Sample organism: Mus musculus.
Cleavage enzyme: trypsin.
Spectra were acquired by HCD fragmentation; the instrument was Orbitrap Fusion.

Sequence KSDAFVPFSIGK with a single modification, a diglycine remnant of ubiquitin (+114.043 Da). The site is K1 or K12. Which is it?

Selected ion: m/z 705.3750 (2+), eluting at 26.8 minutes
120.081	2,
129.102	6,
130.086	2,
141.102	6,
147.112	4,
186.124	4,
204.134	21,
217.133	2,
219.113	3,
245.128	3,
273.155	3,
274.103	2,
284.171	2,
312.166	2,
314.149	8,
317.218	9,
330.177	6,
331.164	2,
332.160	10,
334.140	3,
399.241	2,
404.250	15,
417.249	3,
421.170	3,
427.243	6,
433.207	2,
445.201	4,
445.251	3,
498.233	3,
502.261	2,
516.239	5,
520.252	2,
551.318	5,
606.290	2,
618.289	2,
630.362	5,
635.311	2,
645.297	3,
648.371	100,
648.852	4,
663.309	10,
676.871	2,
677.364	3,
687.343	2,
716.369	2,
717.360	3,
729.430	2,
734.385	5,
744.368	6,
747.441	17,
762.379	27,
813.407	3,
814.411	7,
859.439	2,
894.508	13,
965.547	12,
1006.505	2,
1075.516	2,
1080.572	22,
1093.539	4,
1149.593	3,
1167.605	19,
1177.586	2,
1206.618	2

Agreement with y(6) at 648.371, b(6) at 762.379 and y(10) at 1080.572 is found for K1 but not for K12. The residue carrying it is K1: K[GG]SDAFVPFSIGK.

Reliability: confident
Peak assignments: y(6) = 648.371 | b(6) = 762.379 | y(10) = 1080.572 | y(2) = 204.134 | y(11) = 1167.605 | y(7) = 747.441 | y(4) = 404.250 | y(8) = 894.508 | y(9) = 965.547 | internal PFS = 332.160 | b(5) = 663.309 | y(3) = 317.218 | internal PFS-H2O = 314.149 | y(1)-H2O = 129.102 | b(2) = 330.177 | b(6)-H2O = 744.368 | b(4) = 516.239 | y(6)-H2O = 630.362 | y(5) = 551.318 | a(6) = 734.385 | y(1) = 147.112 | y(2)-H2O = 186.124 | b(9) = 1093.539 | b(3) = 445.201 | internal SDAF = 421.170 | internal PF = 245.128 | internal DAF = 334.140 | b(5)-H2O = 645.297 | b(4)-H2O = 498.233 | internal AF = 219.113 | y(11)-H2O = 1149.593 | imm. F = 120.081 | b(8) = 1006.505 | internal PF-CO = 217.133 | internal SDA = 274.103 | a(5) = 635.311 | y(1)-NH3 = 130.086 | b(10) = 1206.618 | b(9)-H2O = 1075.516 | b(2)-H2O = 312.166 | y(7)-H2O = 729.430 | b(7) = 859.439 | internal DAFV = 433.207